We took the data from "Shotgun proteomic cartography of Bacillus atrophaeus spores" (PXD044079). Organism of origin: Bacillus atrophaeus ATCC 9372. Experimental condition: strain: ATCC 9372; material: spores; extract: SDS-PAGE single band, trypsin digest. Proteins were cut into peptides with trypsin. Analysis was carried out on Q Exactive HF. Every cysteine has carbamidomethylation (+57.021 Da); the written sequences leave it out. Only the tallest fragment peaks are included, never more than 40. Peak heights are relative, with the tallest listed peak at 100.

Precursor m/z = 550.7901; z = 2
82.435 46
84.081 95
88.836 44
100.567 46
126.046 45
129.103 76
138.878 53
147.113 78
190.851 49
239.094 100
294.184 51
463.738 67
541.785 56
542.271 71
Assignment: REEKYTFK, probability 0.90
Mods: none | Chemical formula: C50H77N13O15 | Calculated monoisotopic mass: 1099.5662 Da | Mass error: -0.5 ppm | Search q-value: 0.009 | Species: Bacillus atrophaeus | Measured neutral mass: 1099.566 Da
Annotation: y1 = 147.113; y2 = 294.184; y1-H2O = 129.103; y7-H2O++ = 463.738; precursor-H2O++ = 541.785; precursor-NH3++ = 542.271; immonium K-NH3 = 84.081